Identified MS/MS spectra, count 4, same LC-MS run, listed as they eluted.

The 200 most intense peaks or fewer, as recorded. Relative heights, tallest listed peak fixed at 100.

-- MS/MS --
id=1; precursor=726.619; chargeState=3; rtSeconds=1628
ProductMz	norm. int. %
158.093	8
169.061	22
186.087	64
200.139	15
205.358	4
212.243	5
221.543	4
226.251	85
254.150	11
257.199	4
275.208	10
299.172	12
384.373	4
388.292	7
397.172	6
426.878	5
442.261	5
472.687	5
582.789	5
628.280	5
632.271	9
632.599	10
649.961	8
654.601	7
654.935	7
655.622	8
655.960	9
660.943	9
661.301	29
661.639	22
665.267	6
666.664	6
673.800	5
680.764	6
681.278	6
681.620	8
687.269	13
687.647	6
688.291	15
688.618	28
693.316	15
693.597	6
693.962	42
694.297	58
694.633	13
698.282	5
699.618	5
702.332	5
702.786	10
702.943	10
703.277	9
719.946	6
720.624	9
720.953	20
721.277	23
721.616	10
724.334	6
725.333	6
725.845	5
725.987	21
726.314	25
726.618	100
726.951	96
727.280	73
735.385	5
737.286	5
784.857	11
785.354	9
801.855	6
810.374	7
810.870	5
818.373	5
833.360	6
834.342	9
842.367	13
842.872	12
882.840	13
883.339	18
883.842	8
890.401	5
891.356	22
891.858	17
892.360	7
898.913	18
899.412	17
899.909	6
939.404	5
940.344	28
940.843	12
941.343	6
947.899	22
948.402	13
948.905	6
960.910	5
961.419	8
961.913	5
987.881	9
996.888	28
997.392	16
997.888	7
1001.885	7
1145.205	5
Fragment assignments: 275.208 [y2+ +KK] | 388.292 [y3+ +I] | 680.764 [y10++] | 940.344 [y14++] | 996.888 [y15++ +L] | 702.943 [y16+++ +N] | 186.087 [b2+ +AN] | 299.172 [b3+ +L] | 257.199 [y2-H2O+] | 891.356 [y14-H3PO4++] | 947.899 [y15-H3PO4++] | 987.881 [y15-H2O++] | 169.061 [b2-NH3+] | 397.172 [b4-NH3+] | 158.093 [a2+] | 693.962 [p-H3PO4+++] | 720.624 [p-H2O+++] | 726.618 [p+++] | 694.297 [p-H3PO4+++ 13C] | 694.633 [p-H3PO4+++ 13C2] | 703.277 [y16+++ 13C] | 720.953 [p-H2O+++ 13C] | 726.951 [p+++ 13C] | 727.280 [p+++ 13C2] | 891.858 [y14-H3PO4++ 13C] | 892.360 [y14-H3PO4++ 13C2] | 940.843 [y14++ 13C] | 941.343 [y14++ 13C2] | 948.402 [y15-H3PO4++ 13C] | 948.905 [y15-H3PO4++ 13C2] | 997.392 [y15++ 13C] | 997.888 [y15++ 13C2]
Candidate: ANLDM(ox)EQHS(ph)S(ph)ENEEIKK (90%)
Intensity explained: 51%
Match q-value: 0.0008
Observed mass: 2176.835 Da
Residues the ladder does not order: D4-Q7, H8-E14

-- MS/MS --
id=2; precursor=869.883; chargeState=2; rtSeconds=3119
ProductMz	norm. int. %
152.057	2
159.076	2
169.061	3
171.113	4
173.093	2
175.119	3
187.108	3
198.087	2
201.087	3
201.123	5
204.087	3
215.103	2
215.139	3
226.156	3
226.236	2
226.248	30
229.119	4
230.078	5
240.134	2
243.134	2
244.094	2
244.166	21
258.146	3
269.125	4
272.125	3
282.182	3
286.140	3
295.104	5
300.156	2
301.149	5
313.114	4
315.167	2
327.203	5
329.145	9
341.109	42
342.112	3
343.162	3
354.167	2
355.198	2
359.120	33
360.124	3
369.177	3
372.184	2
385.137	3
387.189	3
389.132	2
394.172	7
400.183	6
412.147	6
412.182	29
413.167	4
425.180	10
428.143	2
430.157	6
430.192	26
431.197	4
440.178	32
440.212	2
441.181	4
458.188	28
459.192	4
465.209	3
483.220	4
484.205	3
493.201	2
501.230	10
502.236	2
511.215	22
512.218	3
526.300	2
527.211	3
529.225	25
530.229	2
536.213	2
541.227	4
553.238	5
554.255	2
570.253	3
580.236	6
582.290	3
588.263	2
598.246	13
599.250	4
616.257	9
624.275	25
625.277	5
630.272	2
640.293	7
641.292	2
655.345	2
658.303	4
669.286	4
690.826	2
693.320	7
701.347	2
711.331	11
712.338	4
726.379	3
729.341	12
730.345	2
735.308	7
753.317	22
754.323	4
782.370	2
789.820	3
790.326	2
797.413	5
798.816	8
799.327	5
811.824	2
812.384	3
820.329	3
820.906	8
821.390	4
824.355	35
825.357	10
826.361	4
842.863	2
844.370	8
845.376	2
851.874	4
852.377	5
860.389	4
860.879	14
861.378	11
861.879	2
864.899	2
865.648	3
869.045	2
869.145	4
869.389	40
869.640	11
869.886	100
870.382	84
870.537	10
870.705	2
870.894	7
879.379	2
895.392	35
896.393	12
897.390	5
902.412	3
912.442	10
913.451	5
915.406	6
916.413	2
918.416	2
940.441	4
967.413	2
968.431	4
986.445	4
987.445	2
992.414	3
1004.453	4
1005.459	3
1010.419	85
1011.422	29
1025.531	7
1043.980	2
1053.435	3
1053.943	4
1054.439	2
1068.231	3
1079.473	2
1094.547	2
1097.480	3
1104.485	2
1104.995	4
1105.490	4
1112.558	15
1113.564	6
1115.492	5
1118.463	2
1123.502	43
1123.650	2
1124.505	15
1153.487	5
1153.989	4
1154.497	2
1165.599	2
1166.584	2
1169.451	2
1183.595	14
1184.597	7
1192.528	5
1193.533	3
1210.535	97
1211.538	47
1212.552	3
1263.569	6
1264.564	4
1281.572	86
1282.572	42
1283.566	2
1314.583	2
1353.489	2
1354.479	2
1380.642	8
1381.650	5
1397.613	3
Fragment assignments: 244.166 [y2+ +PK] | 425.180 [y3+ +T(ph)] | 553.238 [y4+ +Q] | 624.275 [y5+ +A] | 753.317 [y6+ +E] | 824.355 [y7+ +A] | 895.392 [y8+ +A] | 1010.419 [y9+ +D] | 1123.502 [y10+ +L] | 1210.535 [y11+ +S] | 1281.572 [y12+ +A] | 1380.642 [y13+ +V] | 690.826 [y13++] | 244.094 [b3+ +EGG] | 359.120 [b4+ +D] | 458.188 [b5+ +V] | 529.225 [b6+ +A] | 616.257 [b7+ +S] | 729.341 [b8+ +L] | 844.370 [b9+ +D] | 915.406 [b10+ +A] | 986.445 [b11+ +A] | 1115.492 [b12+ +E] | 1314.583 [b14+ +AQ] | 226.156 [y2-H2O+] | 327.203 [y3-H3PO4+] | 536.213 [y4-NH3+] | 526.300 [y5-H3PO4+] | 655.345 [y6-H3PO4+] | 735.308 [y6-H2O+] | 726.379 [y7-H3PO4+] | 797.413 [y8-H3PO4+] | 912.442 [y9-H3PO4+] | 992.414 [y9-H2O+] | 1025.531 [y10-H3PO4+] | 1112.558 [y11-H3PO4+] | 1192.528 [y11-H2O+] | 1183.595 [y12-H3PO4+] | 1263.569 [y12-H2O+] | 169.061 [b2-H2O+] | 341.109 [b4-H2O+] | 440.178 [b5-H2O+] | 511.215 [b6-H2O+] | 598.246 [b7-H2O+] | 711.331 [b8-H2O+] | 968.431 [b11-H2O+] | 1097.480 [b12-H2O+] | 1397.613 [b15-H3PO4+] | 159.076 [a2+] | 430.192 [a5+] | 501.230 [a6+] | 588.263 [a7+] | 701.347 [a8+] | 860.879 [p-H2O++] | 869.886 [p++] | 171.113 [internal-VA] | 173.093 [internal-AE-CO] | 187.108 [internal-DV-CO] | 201.087 [internal-AE] | 201.123 [internal-SL] | 215.103 [internal-DV] | 229.119 [internal-LD] | 230.078 [internal-GGD] | 240.134 [internal-VAS-H2O] | 258.146 [internal-VAS] | 272.125 [internal-GDV] | 286.140 [internal-DVA] | 300.156 [internal-LDA] | 329.145 [internal-EAQ] | 343.162 [internal-GDVA] | 387.189 [internal-ASLD] | 400.183 [internal-AEAQ] | 342.112 [b4-H2O+ 13C] | 360.124 [b4+ 13C] | 431.197 [a5+ 13C] | 441.181 [b5-H2O+ 13C] | 459.192 [b5+ 13C] | 502.236 [a6+ 13C] | 512.218 [b6-H2O+ 13C] | 530.229 [b6+ 13C] | 599.250 [b7-H2O+ 13C] | 625.277 [y5+ 13C] | 712.338 [b8-H2O+ 13C] | 730.345 [b8+ 13C] | 754.323 [y6+ 13C] | 825.357 [y7+ 13C] | 826.361 [y7+ 13C2] | 845.376 [b9+ 13C] | 861.378 [p-H2O++ 13C] | 861.879 [p-H2O++ 13C2] | 870.382 [p++ 13C] | 896.393 [y8+ 13C] | 897.390 [y8+ 13C2] | 913.451 [y9-H3PO4+ 13C] | 916.413 [b10+ 13C] | 987.445 [b11+ 13C] | 1011.422 [y9+ 13C] | 1113.564 [y11-H3PO4+ 13C] | 1124.505 [y10+ 13C] | 1184.597 [y12-H3PO4+ 13C] | 1193.533 [y11-H2O+ 13C] | 1211.538 [y11+ 13C] | 1212.552 [y11+ 13C2] | 1264.564 [y12-H2O+ 13C] | 1282.572 [y12+ 13C] | 1283.566 [y12+ 13C2] | 1381.650 [y13+ 13C]
Candidate: EGGDVASLDAAEAQT(ph)PK (99%)
Intensity explained: 77%
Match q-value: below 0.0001
Observed mass: 1737.751 Da
Residues the ladder does not order: E1-G3, P16-K17

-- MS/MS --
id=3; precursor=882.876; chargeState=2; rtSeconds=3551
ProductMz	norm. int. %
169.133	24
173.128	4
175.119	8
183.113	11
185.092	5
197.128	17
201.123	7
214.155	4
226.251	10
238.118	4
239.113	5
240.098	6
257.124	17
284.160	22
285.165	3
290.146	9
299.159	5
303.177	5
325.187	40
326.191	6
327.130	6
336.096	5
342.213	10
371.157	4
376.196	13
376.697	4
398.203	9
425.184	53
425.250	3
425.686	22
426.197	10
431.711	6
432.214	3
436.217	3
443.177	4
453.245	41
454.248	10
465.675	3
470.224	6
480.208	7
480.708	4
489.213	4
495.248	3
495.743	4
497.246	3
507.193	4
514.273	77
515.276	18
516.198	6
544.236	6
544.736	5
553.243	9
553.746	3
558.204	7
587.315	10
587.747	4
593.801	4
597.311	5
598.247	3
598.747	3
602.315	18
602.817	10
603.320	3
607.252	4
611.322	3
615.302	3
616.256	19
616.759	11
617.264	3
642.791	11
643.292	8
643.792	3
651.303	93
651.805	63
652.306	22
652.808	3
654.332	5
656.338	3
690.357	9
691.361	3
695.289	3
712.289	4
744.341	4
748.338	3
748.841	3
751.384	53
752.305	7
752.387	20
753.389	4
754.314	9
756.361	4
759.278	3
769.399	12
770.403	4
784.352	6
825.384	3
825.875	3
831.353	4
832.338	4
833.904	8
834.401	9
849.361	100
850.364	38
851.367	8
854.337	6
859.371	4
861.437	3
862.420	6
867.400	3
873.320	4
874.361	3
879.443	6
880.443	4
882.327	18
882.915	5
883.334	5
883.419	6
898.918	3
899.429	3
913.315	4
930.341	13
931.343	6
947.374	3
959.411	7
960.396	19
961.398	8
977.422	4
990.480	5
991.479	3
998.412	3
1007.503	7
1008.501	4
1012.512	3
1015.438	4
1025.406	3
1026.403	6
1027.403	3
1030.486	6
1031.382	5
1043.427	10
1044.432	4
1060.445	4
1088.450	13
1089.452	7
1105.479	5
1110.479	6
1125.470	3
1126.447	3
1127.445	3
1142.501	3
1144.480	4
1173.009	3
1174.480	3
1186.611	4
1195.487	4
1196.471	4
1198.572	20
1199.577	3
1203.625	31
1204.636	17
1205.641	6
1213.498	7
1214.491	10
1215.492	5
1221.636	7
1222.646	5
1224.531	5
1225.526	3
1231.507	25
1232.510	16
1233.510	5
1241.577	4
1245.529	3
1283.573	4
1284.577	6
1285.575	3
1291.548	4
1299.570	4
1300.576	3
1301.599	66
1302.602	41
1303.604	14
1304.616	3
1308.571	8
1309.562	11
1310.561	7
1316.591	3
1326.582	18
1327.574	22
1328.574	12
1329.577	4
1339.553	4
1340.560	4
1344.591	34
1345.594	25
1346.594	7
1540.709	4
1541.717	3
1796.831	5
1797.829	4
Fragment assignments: 175.119 [y1+ +R] | 290.146 [y2+ +D] | 587.315 [y5+ +PTV] | 754.314 [y6+ +S(ph)] | 867.400 [y7+ +I] | 1110.479 [y10+ +GGE] | 1224.531 [y11+ +N] | 1339.553 [y12+ +D] | 327.130 [b3+ +(pyro)-QTN] | 426.197 [b4+ +V] | 712.289 [b7+ +DNG] | 656.338 [y6-H3PO4+] | 1012.512 [y10-H3PO4+] | 1241.577 [y12-H3PO4+] | 185.092 [a2+] | 398.203 [a4+] | 874.361 [p-NH3++] | 1225.526 [y11+ 13C] | 1340.560 [y12+ 13C]
Candidate: (pyro)-QTNVDNGGEIS(ph)PTVDR (90%)
Intensity explained: 5%
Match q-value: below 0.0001
Observed mass: 1763.737 Da
Residues the ladder does not order: Q1-N3, G8-E9, P12-V14

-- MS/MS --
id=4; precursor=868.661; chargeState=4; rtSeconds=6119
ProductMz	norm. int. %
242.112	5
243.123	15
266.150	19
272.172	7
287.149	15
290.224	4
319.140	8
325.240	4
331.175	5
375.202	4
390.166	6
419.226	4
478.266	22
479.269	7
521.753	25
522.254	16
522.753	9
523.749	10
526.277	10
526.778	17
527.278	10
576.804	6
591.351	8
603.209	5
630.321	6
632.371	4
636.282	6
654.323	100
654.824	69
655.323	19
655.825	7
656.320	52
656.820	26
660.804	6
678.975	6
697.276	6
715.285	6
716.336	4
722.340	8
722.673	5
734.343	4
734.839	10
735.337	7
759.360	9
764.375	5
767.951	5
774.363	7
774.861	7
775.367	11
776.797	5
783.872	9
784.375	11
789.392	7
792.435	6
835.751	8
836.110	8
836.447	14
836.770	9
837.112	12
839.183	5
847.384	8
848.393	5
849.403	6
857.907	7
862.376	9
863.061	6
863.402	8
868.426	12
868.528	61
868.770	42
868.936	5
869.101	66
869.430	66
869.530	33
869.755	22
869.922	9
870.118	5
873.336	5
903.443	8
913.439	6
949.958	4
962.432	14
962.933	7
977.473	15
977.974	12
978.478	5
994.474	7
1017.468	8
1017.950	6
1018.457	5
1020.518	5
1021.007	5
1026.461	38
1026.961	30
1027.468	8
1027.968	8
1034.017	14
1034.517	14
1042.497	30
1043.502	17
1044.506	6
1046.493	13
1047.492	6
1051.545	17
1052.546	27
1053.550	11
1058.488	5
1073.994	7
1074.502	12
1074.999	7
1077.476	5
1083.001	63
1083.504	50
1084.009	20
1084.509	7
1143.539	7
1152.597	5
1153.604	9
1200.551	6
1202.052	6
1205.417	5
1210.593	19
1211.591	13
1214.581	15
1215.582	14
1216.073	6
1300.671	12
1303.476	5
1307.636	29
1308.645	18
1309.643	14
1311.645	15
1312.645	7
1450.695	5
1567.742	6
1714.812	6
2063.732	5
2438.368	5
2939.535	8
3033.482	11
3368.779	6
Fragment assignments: 272.172 [y2+ +PR] | 630.321 [y5+ +TQE] | 759.360 [y6+ +E] | 1042.497 [y8+ +PW] | 521.753 [y8++] | 1210.593 [y10+ +PA] | 1307.636 [y11+ +P] | 654.323 [y11++] | 715.285 [b6+] | 1450.695 [b12+] | 847.384 [b14++ +DQ] | 962.432 [b16++ +TE] | 1026.461 [b17++ +Q] | 1083.001 [b18++ +L] | 722.340 [b18+++] | 697.276 [b6-H2O+] | 764.375 [b7-H3PO4+] | 774.363 [b13-H2O++] | 913.439 [b16-H3PO4++] | 977.473 [b17-H3PO4++] | 1017.468 [b17-H2O++] | 1017.950 [b17-NH3++] | 1034.017 [b18-H3PO4++] | 1073.994 [b18-H2O++] | 1074.502 [b18-NH3++] | 266.150 [internal-PPA] | 522.254 [y8++ 13C] | 522.753 [y8++ 13C2] | 654.824 [y11++ 13C] | 655.323 [y11++ 13C2] | 655.825 [y11++ 13C3] | 722.673 [b18+++ 13C] | 774.861 [b13-H2O++ 13C] | 775.367 [b13-H2O++ 13C2] | 962.933 [b16++ 13C] | 977.974 [b17-H3PO4++ 13C] | 978.478 [b17-H3PO4++ 13C2] | 1018.457 [b17-NH3++ 13C] | 1026.961 [b17++ 13C] | 1027.468 [b17++ 13C2] | 1027.968 [b17++ 13C3] | 1034.517 [b18-H3PO4++ 13C] | 1043.502 [y8+ 13C] | 1044.506 [y8+ 13C2] | 1074.999 [b18-NH3++ 13C] | 1083.504 [b18++ 13C] | 1084.009 [b18++ 13C2] | 1084.509 [b18++ 13C3] | 1211.591 [y10+ 13C] | 1308.645 [y11+ 13C] | 1309.643 [y11+ 13C2]
Candidate: S(ph)PEHALFTKPVYDQTEQLPPAPWETQEPR (90%)
Intensity explained: 46%
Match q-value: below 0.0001
Observed mass: 3470.615 Da
Residues the ladder does not order: S1-L6, F7-Y12, D13-Q14, T15-E16, P20-A21, P22-W23, T25-E27, P28-R29

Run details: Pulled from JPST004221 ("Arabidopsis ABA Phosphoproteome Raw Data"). Organism(s): Arabidopsis thaliana. Experimental condition: strain: Col-0; genotype: wild type; material: root; treatment: abscisic acid (ABA); dose: 50 µM; time: 0 min; extract: phosphopeptide enrichment (HAMMOC). Proteins were proteolysed with trypsin. Acquired on Q Exactive with HCD.